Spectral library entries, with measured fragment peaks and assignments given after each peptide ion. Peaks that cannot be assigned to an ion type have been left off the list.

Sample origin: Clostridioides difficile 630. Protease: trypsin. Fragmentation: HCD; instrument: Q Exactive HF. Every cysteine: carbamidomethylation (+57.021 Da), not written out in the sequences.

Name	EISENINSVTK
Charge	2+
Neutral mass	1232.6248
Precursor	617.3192
M/Z|rel. int.|ion
102.06|7.51|a1
129.10|17.22|y1-H2O
130.09|14.21|y1-NH3
147.11|17.81|y1
189.09|12.57|internal SE-CO
199.07|10.23|internal SE-H2O
215.14|100.00|a2
217.08|18.48|internal SE
225.12|8.18|b2-H2O
243.13|7.86|b2
248.16|19.52|y2
312.15|13.40|b3-H2O
331.13|12.62|internal SEN
347.23|4.46|y3
434.26|12.31|y4
531.28|4.24|y5-NH3
548.31|29.54|y5
661.39|16.56|y6
758.40|5.32|y7-NH3
775.43|33.06|y7
886.46|4.36|y8-H2O
904.48|10.71|y8
974.48|5.45|y9-NH3
991.50|50.05|y9
Conf.: almost certain, 99%

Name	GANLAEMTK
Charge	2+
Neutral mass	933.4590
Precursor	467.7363
M/Z|rel. int.|ion
101.07|59.47|a2
129.07|35.33|b2
129.10|32.25|y1-H2O
130.09|16.72|y1-NH3
147.11|25.05|y1
185.13|2.80|internal LA
186.09|6.43|internal AN
200.14|37.16|internal NL-CO
201.09|12.11|internal AE
228.13|13.17|internal NL
230.15|9.85|y2-H2O
233.10|7.65|internal MT
243.11|33.79|b3
248.16|45.75|y2
299.17|3.08|internal ANL
314.17|6.64|internal LAE
332.13|7.37|internal AEM
379.20|37.33|y3
428.21|9.33|internal NLAE
433.18|5.23|internal AEMT
490.23|17.55|y4-H2O
508.24|35.13|y4
561.27|3.34|y5-H2O
579.28|100.00|y5
692.36|31.93|y6
789.38|18.43|y7-NH3
806.41|26.05|y7
Conf.: almost certain, 99%

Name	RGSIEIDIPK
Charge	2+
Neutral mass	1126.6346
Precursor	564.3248
M/Z|rel. int.|ion
129.10|15.00|y1-H2O
130.09|3.45|y1-NH3
147.11|12.02|y1
226.16|11.55|y2-H2O
229.12|2.03|internal ID
244.17|51.81|y2
357.25|5.70|y3
543.29|8.31|b5
656.38|2.64|b6
754.37|5.59|b7-NH3
771.40|100.00|b7
884.48|22.40|b8
Conf.: almost certain, 99%